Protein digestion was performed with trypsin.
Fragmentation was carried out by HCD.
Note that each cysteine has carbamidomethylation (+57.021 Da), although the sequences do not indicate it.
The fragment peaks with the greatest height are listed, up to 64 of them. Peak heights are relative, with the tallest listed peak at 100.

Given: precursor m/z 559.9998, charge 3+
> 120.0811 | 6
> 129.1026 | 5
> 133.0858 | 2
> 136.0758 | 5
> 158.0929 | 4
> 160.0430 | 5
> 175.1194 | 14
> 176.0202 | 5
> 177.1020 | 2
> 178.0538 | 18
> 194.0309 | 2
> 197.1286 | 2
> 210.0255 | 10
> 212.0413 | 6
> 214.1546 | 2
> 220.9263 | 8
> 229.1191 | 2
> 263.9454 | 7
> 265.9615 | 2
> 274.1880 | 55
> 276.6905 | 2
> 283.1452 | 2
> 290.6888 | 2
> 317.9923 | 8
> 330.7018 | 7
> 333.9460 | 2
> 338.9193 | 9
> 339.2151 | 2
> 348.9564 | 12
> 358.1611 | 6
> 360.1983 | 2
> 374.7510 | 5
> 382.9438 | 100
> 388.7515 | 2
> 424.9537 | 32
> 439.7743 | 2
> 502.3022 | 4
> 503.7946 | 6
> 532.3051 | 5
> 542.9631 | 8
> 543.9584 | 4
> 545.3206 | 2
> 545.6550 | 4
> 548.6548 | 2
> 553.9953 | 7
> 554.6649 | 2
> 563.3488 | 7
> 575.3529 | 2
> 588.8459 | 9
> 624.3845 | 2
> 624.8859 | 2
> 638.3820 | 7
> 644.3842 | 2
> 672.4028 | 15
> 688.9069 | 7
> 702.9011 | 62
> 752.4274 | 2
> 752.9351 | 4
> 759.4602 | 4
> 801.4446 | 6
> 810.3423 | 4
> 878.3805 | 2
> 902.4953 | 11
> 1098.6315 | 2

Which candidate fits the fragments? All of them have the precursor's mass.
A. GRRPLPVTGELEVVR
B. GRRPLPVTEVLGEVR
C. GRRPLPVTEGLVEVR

C, sequence GRRPLPVTEGLVEVR.

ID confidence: firm
Interpreted peaks: y1-NH3 = 158.0929, y1 = 175.1194, int PV = 197.1286, int VE = 229.1191, y2 = 274.1880, b5 2+ = 290.6888, b6-NH3 2+ = 330.7018, b6 2+ = 339.2151, b7 2+ = 388.7515, y4 = 502.3022, b9 2+ = 503.7946, b10 2+ = 532.3051, p-H2O 3+ = 553.9953, b5-NH3 = 563.3488, b11 2+ = 588.8459, b12 2+ = 638.3820, y6 = 672.4028, b13 2+ = 702.9011, b14 2+ = 752.4274, b14 2+ M+1 = 752.9351, b7-NH3 = 759.4602, y7 = 801.4446, y8 = 902.4953, y10 = 1098.6315